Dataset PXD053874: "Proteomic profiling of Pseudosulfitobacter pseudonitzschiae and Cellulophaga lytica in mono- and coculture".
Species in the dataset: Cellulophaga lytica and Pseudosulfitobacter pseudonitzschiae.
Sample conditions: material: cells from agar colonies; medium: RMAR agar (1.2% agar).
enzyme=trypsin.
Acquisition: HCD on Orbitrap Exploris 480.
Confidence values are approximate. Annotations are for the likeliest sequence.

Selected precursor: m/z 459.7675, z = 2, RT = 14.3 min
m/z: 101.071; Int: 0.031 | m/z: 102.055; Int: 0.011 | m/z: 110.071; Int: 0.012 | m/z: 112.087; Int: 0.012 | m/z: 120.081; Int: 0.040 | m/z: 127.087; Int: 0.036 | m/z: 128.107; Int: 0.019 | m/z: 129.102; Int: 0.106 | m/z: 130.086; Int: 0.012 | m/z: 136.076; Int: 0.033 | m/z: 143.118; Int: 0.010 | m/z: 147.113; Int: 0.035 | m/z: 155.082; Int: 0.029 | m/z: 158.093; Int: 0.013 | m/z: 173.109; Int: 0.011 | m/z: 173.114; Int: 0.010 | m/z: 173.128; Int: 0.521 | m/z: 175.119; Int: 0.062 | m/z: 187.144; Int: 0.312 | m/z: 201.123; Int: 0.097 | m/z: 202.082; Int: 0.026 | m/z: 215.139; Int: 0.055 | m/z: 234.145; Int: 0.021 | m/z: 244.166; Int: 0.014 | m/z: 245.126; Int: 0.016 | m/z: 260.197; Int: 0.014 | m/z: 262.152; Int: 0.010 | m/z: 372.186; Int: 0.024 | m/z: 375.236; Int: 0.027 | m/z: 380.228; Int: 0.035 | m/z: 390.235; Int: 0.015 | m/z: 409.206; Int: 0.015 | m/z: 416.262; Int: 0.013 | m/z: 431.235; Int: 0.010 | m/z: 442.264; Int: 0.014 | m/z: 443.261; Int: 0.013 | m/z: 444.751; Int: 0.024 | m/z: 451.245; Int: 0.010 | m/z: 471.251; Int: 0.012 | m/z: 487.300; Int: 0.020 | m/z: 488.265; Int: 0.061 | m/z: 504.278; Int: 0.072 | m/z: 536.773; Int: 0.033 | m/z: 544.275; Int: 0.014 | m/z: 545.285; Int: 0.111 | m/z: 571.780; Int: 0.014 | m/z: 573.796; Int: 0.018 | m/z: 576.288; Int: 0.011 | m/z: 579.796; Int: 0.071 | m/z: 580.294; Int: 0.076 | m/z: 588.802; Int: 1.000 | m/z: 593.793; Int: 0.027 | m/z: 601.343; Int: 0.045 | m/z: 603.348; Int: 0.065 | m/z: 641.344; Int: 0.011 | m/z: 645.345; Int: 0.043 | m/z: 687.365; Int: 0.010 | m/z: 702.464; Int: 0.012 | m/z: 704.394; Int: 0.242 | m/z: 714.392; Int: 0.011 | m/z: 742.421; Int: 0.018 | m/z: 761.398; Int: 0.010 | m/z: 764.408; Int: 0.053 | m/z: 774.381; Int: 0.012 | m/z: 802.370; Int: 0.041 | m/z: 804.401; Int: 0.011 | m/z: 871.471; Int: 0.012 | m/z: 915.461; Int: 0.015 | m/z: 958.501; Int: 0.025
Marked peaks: 147.11 y1 +K; 234.15 y2 +S; 390.24 y4 +GV; 504.28 y5 +N; 603.35 y6 +V; 704.39 y7 +T; 215.14 b2 +TI; 129.10 y1-18; 130.09 y1-17; 687.37 y7-17; 187.14 a2; 372.19 internal TVNG
Candidates: {"TITVNGVSK": "99%"}
Modified residues: none
Calculated mass: 917.5182 Da
Mass error: +2.4 ppm
Explained intensity: 25%
Measured neutral mass: 917.520 Da
Stretches of unproven order: T1-I2, G6-V7